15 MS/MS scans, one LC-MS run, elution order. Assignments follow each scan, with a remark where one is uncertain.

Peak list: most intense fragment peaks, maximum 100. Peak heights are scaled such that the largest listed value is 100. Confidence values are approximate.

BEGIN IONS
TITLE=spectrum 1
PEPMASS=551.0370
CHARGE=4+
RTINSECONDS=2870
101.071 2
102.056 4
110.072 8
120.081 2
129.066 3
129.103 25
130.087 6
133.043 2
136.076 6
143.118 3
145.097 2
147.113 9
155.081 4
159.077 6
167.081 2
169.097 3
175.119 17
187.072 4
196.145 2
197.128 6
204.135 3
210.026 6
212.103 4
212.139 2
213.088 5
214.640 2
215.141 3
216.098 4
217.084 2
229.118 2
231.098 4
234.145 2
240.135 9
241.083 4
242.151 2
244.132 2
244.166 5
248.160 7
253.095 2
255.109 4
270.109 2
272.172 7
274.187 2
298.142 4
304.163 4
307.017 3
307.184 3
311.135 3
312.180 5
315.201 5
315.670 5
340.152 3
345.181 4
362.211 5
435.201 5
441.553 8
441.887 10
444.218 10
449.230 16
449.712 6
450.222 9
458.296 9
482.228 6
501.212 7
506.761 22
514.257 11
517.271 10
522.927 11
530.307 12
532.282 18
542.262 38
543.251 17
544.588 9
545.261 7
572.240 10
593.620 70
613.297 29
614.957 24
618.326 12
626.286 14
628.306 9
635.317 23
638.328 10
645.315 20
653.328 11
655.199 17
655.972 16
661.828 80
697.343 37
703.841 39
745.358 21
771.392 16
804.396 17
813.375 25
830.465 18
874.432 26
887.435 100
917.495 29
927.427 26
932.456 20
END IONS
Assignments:
ion	m/z
y_1	147.113
y_2	248.160
y_4	458.296
y_5	618.326
y_8	887.435
y_8²⁺	444.218
y_11²⁺	645.315
y_1-H2O	129.103
y_1-NH3	130.087
b_2-NH3	240.135
b_6-H2O	653.328
imm Q	101.071
imm H	110.072
imm C(cam)	133.043
Peptide: KQIDAN(+0.98)LQHHKPGDC(+57.02)PLTK (prob. 0.30); alternatively KQIDANLQHHKPGDC(+57.02)PLTK isolated at M+1 (prob. 0.25); alternatively KQIDANLQ(+0.98)HHKPGDC(+57.02)PLTK (prob. 0.10); alternatively other (prob. 0.35)

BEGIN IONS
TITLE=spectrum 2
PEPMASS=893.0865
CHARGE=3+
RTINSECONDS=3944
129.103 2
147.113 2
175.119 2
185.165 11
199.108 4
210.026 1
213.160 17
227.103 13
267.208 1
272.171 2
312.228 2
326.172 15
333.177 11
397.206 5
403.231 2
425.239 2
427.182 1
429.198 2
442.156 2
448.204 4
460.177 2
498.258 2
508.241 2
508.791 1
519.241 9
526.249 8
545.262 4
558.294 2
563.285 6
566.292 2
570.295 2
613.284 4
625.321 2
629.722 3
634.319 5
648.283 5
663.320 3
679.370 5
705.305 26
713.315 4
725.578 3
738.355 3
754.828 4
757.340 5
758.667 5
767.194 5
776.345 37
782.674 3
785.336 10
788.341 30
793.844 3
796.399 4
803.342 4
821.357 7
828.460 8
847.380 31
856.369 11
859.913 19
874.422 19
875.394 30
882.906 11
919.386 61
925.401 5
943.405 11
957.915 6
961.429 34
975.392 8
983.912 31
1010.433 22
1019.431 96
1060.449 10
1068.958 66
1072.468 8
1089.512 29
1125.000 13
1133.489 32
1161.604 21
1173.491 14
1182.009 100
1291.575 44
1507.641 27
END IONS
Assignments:
ion	m/z
y_1	147.113
y_3	333.177
y_4	448.204
y_5	519.241
y_6	648.283
y_7	705.305
y_8	776.345
y_9	847.380
y_10	961.429
y_11	1089.512
y_11²⁺	545.262
y_13	1291.575
y_15	1507.641
y_19²⁺	919.386
y_20²⁺	983.912
y_21²⁺	1019.431
y_22²⁺	1068.958
y_23²⁺	1133.489
y_24²⁺	1182.009
y_24³⁺	788.341
b_2	213.160
b_3	312.228
y_1-H2O	129.103
y_10-H2O	943.405
y_20-NH3²⁺	975.392
y_21-H2O²⁺	1010.433
y_22-NH3²⁺	1060.449
y_24-NH3²⁺	1173.491
a_2	185.165
internal PE-CO	199.108
internal PE	227.103
internal VPE	326.172
internal PEVA	397.206
internal VVPE	425.239
internal EVAE	429.198
internal PEVAE	526.249
internal PEVAES	613.284
Peptide: LVVPEVAESGDATDSDKNAAGEADGEK isolated at M+3 (prob. 0.99)

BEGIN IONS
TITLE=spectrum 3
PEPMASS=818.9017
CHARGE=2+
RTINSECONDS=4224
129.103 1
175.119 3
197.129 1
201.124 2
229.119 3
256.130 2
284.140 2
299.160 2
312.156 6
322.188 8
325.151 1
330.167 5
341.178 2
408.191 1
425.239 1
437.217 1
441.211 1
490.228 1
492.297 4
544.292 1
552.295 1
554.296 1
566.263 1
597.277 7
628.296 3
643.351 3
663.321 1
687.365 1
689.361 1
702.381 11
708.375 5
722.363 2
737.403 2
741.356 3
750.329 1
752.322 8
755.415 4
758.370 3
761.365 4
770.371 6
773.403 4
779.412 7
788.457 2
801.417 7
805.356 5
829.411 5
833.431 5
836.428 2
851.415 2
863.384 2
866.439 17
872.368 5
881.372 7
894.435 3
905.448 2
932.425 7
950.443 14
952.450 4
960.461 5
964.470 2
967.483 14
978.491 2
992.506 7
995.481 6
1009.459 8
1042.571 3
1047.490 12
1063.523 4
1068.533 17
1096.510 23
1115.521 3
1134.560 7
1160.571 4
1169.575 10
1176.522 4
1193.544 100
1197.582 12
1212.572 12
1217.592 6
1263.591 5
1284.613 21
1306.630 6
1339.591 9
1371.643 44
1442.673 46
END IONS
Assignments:
ion	m/z
y_1	175.119
y_2	322.188
y_3	437.217
y_4	566.263
y_6	752.322
y_7	881.372
y_8	1009.459
y_10	1193.544
y_10²⁺	597.277
y_11	1306.630
b_2	229.119
b_3	330.167
y_10-NH3	1176.522
b_3-H2O	312.156
b_4-H2O	425.239
a_2	201.124
internal PSKEGE	628.296
Peptide: DITLPSKEGEEDFR isolated at M+1 (prob. 0.99)

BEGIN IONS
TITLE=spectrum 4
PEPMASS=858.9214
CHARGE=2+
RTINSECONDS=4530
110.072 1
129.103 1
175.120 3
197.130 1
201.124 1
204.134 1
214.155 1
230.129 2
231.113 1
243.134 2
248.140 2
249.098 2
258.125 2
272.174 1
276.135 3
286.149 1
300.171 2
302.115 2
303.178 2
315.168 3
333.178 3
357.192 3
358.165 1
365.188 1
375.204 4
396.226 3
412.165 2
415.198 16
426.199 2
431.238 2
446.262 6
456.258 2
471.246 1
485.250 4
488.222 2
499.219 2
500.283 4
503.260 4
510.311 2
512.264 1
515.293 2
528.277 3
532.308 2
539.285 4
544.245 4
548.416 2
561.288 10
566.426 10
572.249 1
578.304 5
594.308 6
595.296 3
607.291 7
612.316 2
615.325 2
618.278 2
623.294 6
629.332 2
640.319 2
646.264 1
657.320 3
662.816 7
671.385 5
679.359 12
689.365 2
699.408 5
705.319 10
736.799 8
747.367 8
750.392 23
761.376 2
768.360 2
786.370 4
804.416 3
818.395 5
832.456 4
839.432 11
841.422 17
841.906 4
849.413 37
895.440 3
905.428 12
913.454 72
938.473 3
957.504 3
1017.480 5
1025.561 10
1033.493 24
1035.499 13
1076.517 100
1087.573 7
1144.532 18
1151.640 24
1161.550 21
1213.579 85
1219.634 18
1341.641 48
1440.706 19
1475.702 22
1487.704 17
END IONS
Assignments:
ion	m/z
y_1	175.120
y_2	303.178
y_4	431.238
y_5	578.304
y_6	679.359
y_7	750.392
y_8	913.454
y_9	1076.517
y_10	1213.579
y_10²⁺	607.291
y_11	1341.641
y_12	1440.706
b_2	276.135
b_3	375.204
b_4	503.260
b_5	640.319
y_2-NH3	286.149
y_8-H2O	895.440
b_2-H2O	258.125
b_3-H2O	357.192
b_4-H2O	485.250
b_5-NH3	623.294
b_11-H2O²⁺	662.816
a_2	248.140
prec-H2O²⁺	849.413
internal YYAT	499.219
internal FVQH	512.264
imm H	110.072
Peptide: QFVQHYYATFGAQR isolated at M+1 (prob. 0.99)

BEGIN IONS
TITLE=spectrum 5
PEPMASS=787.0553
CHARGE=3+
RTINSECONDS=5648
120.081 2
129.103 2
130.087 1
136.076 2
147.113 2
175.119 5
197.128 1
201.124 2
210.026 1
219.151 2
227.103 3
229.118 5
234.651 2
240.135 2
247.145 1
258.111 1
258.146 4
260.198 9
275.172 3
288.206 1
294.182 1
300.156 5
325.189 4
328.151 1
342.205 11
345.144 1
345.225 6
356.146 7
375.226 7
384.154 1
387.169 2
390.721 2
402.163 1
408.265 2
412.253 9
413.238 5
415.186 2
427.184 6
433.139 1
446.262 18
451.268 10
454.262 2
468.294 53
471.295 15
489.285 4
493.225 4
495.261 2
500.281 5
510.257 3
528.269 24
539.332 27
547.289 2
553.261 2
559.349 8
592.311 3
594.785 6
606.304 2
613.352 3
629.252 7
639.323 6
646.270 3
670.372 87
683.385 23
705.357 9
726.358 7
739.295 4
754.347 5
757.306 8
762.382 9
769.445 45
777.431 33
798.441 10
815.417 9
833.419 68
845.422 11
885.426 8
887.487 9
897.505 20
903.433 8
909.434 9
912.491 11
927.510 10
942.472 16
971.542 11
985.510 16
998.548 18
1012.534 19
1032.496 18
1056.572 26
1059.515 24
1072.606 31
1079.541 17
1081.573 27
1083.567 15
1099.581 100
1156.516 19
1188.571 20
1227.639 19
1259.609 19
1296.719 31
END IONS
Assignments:
ion	m/z
y_1	175.119
y_4	468.294
y_4²⁺	234.651
y_5	539.332
y_6	670.372
y_7	769.445
y_8	897.505
y_9	1012.534
b_4	489.285
b_6	705.357
b_7	762.382
b_8	833.419
b_10	1059.515
b_11	1188.571
b_11²⁺	594.785
b_12	1259.609
y_4-NH3	451.268
b_3-NH3	325.189
b_8-H2O	815.417
internal EGA	258.111
internal PPV	294.182
internal SEGA	345.144
internal PEE	356.146
internal ASDQ	402.163
internal APEE	427.184
imm F	120.081
Peptide: KNVFSEGAPEEASDQVMAPPVR isolated at M+1 (prob. 0.99)

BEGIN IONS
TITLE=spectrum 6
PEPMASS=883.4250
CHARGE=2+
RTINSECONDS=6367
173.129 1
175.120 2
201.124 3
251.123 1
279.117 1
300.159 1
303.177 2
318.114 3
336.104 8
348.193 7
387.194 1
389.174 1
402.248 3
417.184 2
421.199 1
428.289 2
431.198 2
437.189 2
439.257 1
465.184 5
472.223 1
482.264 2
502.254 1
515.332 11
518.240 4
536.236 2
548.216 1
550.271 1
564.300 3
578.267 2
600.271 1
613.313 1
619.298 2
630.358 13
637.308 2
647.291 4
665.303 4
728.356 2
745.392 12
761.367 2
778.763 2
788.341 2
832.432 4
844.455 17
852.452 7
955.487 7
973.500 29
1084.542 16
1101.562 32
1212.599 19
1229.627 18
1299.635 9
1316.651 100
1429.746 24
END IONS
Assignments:
ion	m/z
y_1	175.120
y_2	303.177
y_3	402.248
y_4	515.332
y_5	630.358
y_6	745.392
y_7	844.455
y_8	973.500
y_9	1101.562
y_10	1229.627
y_11	1316.651
y_12	1429.746
b_3	336.104
y_6-NH3	728.356
y_8-H2O	955.487
y_9-NH3	1084.542
y_10-NH3	1212.599
y_11-NH3	1299.635
b_5-CH4SO	472.223
internal IS-CO	173.129
internal IS	201.124
Peptide: MGM(+15.99)ISQQEVDDIVQR isolated at M+1 (prob. 0.60); alternatively M(+15.99)GMISQQEVDDIVQR isolated at M+1 (prob. 0.35)

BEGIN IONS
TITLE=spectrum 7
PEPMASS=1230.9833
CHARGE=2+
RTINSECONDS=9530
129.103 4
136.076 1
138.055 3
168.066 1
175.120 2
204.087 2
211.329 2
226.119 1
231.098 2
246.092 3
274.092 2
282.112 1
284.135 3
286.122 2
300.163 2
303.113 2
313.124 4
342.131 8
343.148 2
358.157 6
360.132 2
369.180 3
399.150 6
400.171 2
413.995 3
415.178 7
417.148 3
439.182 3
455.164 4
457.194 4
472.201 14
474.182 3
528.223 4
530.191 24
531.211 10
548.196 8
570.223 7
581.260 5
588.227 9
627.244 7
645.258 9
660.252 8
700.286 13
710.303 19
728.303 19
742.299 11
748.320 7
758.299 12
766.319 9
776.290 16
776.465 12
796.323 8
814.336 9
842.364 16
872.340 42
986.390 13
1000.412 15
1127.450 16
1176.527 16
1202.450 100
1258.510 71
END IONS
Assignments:
ion	m/z
y_2	313.124
y_13	1202.450
b_6	728.303
b_11	1127.450
b_12	1258.510
b_3-H2O	369.180
b_5-H2O	581.260
b_6-H2O	710.303
a_2	231.098
internal MGG	246.092
internal PMG	286.122
internal MGGG	303.113
internal PDE	342.131
internal PDEP	439.182
internal PMGGM	474.182
internal PDEPM	570.223
internal PDEPMG	627.244
imm Y	136.076
Peptide: EEKPDEPMGGGMPMGGMGGGMGGMY isolated at M+1 (prob. 0.60); alternatively other (prob. 0.40)

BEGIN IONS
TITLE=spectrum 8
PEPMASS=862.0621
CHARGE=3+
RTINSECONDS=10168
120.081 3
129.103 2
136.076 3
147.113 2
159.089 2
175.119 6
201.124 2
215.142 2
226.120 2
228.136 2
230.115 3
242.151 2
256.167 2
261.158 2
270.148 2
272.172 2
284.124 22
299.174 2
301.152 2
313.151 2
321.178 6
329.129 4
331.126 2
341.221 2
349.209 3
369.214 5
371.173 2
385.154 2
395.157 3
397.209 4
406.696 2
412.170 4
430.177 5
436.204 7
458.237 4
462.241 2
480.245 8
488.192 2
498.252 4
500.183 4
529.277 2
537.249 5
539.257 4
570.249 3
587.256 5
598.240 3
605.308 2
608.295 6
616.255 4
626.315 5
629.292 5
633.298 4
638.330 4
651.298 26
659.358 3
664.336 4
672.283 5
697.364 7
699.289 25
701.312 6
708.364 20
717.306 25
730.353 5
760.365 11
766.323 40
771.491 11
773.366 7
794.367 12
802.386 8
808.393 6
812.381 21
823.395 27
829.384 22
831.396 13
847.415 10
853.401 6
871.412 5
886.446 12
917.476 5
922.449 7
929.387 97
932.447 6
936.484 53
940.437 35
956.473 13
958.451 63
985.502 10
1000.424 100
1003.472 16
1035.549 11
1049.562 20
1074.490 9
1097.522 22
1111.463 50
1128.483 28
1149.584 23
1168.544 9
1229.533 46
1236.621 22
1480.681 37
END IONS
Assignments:
ion	m/z
y_1	147.113
y_3	321.178
y_4	436.204
y_5	537.249
y_6	651.298
y_7	766.323
y_8	929.387
y_9	1000.424
y_10	1128.483
y_11	1229.533
b_3	329.129
b_4	430.177
b_5	616.255
b_6	717.306
b_8	958.451
y_1-H2O	129.103
y_10-NH3	1111.463
b_4-H2O	412.170
b_5-H2O	598.240
b_6-H2O	699.289
b_7-H2O	812.381
b_8-H2O	940.437
internal QP	226.120
internal TQ	230.115
internal LQ	242.151
internal PAT	270.148
internal PAD	284.124
internal TQA	301.152
internal DNT	331.126
internal PADL	397.209
internal WTLQ	529.277
internal PADLTQ	626.315
imm Y	136.076
Peptide: C(+57.02)PATWTLQPADLTQAYDNTDSSK isolated at M+1 (prob. 0.99)

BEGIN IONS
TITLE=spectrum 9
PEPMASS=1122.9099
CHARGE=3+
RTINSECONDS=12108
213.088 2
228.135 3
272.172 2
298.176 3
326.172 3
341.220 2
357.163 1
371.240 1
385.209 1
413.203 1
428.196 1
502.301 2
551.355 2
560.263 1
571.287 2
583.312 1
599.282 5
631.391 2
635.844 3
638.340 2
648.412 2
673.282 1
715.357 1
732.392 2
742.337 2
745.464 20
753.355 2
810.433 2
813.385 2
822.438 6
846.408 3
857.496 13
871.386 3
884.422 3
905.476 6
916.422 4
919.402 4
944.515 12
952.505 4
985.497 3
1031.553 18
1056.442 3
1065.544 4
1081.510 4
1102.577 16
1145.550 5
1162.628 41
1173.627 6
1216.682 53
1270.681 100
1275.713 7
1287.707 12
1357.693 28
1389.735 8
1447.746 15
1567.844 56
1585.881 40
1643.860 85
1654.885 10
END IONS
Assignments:
ion	m/z
y_2	272.172
y_3	371.240
y_5	631.391
y_7	857.496
y_8	944.515
y_9	1031.553
y_10	1102.577
y_11	1173.627
y_12	1270.681
y_12²⁺	635.844
y_13	1357.693
y_15	1567.844
y_16	1654.885
b_3	228.135
b_4	341.220
b_7	638.340
b_9	810.433
y_18-NH3²⁺	905.476
internal SPL	298.176
internal SPLS	385.209
Peptide: GVALPEATAGSQEAEAGTASPLSPAASSPEFLVPR isolated at M+1 (prob. 0.90)

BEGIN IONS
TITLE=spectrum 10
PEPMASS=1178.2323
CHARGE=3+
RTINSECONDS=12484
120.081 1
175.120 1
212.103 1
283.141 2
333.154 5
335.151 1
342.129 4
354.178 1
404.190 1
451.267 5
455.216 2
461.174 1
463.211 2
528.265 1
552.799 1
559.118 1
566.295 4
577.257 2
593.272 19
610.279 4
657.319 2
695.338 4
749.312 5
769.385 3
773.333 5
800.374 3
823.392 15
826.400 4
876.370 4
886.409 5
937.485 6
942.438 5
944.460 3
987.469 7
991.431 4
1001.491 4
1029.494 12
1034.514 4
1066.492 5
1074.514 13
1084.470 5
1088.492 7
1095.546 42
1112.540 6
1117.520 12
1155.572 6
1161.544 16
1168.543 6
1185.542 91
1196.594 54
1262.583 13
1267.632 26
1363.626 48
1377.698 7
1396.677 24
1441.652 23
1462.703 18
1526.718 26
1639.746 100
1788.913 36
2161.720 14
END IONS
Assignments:
ion	m/z
y_1	175.120
y_2	335.151
y_3	463.211
y_4	610.279
y_5	773.333
y_6	886.409
y_7	987.469
y_8	1074.514
y_9	1161.544
y_10	1262.583
y_11	1363.626
y_12	1462.703
b_11	1117.520
b_28-NH3²⁺	1526.718
imm F	120.081
Peptide: GSEGKEELSTVYTITM(+15.99)AQQVTTSSTLYFQC(+57.02)R isolated at M+1 (prob. 0.90)

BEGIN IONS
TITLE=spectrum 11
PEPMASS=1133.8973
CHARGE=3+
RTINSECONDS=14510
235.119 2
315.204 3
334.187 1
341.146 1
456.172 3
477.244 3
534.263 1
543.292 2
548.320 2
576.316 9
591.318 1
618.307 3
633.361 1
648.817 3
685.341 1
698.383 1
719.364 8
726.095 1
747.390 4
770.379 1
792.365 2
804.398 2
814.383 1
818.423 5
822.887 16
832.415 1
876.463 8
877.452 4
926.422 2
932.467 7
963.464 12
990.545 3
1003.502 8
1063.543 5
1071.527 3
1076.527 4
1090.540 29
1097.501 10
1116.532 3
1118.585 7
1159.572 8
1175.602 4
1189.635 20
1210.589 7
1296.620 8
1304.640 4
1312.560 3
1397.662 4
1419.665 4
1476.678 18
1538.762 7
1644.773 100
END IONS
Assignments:
ion	m/z
y_3	315.204
y_6	618.307
y_7	719.364
y_8	818.423
y_9	932.467
y_10	1003.502
y_11	1090.540
y_13	1304.640
y_14	1419.665
y_15	1476.678
y_17	1644.773
y_17²⁺	822.887
b_4	477.244
b_5	576.316
b_8	877.452
b_9	990.545
b_10	1118.585
b_11	1175.602
b_14	1538.762
y_17-NH3²⁺	814.383
a_5	548.320
internal PH	235.119
internal PHV	334.187
internal PAGD	341.146
internal PAGDD	456.172
internal PGFLQ	543.292
Peptide: LEPHVPGFLQGFTDITPAGDDVSANVTSSEPAK isolated at M+3 (prob. 0.99)

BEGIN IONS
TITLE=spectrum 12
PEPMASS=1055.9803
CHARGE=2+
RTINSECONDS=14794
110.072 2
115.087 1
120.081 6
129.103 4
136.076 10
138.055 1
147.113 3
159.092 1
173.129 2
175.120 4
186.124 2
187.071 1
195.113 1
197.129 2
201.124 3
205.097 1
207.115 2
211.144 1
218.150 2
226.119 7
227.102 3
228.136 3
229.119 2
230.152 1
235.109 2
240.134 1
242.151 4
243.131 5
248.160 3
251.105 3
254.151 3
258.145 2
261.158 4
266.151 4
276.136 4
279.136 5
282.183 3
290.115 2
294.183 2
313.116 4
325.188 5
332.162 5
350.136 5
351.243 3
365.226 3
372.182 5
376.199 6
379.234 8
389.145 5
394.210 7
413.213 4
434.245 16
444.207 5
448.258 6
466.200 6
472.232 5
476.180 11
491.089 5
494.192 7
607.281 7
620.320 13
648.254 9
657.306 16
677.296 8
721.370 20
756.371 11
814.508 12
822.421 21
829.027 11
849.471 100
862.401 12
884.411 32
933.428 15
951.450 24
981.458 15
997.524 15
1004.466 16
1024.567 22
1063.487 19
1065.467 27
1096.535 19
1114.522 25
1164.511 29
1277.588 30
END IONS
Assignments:
ion	m/z
y_1	147.113
y_2	248.160
y_3	434.245
y_4	620.320
y_5	721.370
y_6	822.421
y_7	951.450
y_8	1114.522
b_2	187.071
b_3	350.136
b_5	494.192
b_6	607.281
y_1-H2O	129.103
y_2-H2O	230.152
b_5-H2O	476.180
internal SGI-H2O	240.134
internal SGI	258.145
imm F	120.081
imm Y	136.076
imm W	159.092
Peptide: DAYSGIFQN(+0.98)YETTWWTK (prob. 0.50); alternatively DAYSGIFQNYETTWWTK isolated at M+1 (prob. 0.30); alternatively DAYSGIFQ(+0.98)NYETTWWTK (prob. 0.10)

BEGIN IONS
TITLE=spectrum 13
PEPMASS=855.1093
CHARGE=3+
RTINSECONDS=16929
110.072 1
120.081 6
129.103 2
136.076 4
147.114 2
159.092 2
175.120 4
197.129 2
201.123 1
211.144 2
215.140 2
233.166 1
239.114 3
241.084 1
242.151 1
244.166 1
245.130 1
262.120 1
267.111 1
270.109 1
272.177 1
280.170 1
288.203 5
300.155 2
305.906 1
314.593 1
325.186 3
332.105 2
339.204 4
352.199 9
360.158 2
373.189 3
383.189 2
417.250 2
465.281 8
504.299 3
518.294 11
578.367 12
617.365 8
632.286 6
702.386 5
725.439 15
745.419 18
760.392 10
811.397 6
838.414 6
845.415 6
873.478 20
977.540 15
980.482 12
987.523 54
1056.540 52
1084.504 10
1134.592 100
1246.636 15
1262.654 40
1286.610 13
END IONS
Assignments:
ion	m/z
y_1	175.120
y_2	288.203
y_3	417.250
y_4	518.294
y_5	617.365
y_6	745.419
y_7	873.478
y_8	987.523
y_9	1134.592
y_10	1262.654
y_13²⁺	811.397
b_2	239.114
b_3	352.199
b_4	465.281
b_5	578.367
b_6	725.439
b_9	1056.540
b_14²⁺	845.415
internal VT	201.123
internal PF	245.130
internal FN	262.120
internal DPF	360.158
internal PFQ	373.189
imm H	110.072
imm F	120.081
Peptide: THLLLFTDDPFQFNQQVTELR isolated at M+1 (prob. 0.99)

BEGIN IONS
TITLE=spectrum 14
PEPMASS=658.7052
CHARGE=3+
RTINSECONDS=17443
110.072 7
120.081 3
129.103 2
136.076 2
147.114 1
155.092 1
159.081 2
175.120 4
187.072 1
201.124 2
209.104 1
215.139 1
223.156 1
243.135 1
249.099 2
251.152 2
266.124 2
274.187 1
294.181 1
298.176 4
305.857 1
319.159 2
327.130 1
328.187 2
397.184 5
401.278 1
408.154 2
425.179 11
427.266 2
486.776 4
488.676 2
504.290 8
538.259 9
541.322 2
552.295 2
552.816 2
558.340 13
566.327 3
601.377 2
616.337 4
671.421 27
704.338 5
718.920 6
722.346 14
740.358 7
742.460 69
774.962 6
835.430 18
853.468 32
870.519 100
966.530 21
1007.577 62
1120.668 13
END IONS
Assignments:
ion	m/z
y_1	175.120
y_2	274.187
y_5	558.340
y_6	671.421
y_7	742.460
y_8	870.519
y_9	1007.577
y_9²⁺	504.290
y_10	1120.668
y_14²⁺	774.962
b_4	425.179
b_5	538.259
b_7	740.358
b_9	966.530
b_10²⁺	552.295
b_11²⁺	616.337
y_4-NH3	427.266
b_7-H2O	722.346
b_8-H2O	835.430
a_4	397.184
internal AH	209.104
internal LT	215.139
internal HL-CO	223.156
internal HL	251.152
internal HQ	266.124
imm H	110.072
Peptide: DTAHLTTLLHQALNAVVR isolated at M+1 (prob. 0.99)

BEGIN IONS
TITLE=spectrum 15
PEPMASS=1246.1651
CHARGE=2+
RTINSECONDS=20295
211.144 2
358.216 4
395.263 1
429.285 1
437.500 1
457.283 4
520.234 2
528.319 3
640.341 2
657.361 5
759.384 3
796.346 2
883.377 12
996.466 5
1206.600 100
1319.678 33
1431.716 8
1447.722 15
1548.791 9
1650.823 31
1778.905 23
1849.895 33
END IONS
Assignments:
ion	m/z
y_4	520.234
y_6	796.346
y_7	883.377
y_8	996.466
y_10	1206.600
y_11	1319.678
y_12	1447.722
y_13	1548.791
y_15	1778.905
y_16	1849.895
b_4	395.263
internal PL	211.144
internal PLFV	457.283
internal PLFVA	528.319
internal PLFVAE	657.361
Peptide: LAPLFVAETTQLPLLSFESEER isolated at M+1 (prob. 0.99)

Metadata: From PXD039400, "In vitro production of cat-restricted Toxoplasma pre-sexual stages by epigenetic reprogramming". Organisms in this study: Homo sapiens and Toxoplasma gondii RH. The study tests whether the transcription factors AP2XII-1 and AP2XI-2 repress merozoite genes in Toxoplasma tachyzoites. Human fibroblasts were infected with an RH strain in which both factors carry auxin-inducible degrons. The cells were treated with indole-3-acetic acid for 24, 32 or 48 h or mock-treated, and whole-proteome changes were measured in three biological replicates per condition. Recorded for this sample: strain: RH AP2XII-1 mAID / AP2XI-2 mAID; material: infected human foreskin fibroblast cells; genotype: AP2XII-1 and AP2XI-2 conditional double knockdown (auxin-inducible degron); treatment: indole-3-acetic acid (AP2 depletion); time: 48 h; medium: DMEM with 10% fetal bovine serum. enzyme=trypsin. Mass spectrometer used: Q Exactive HF.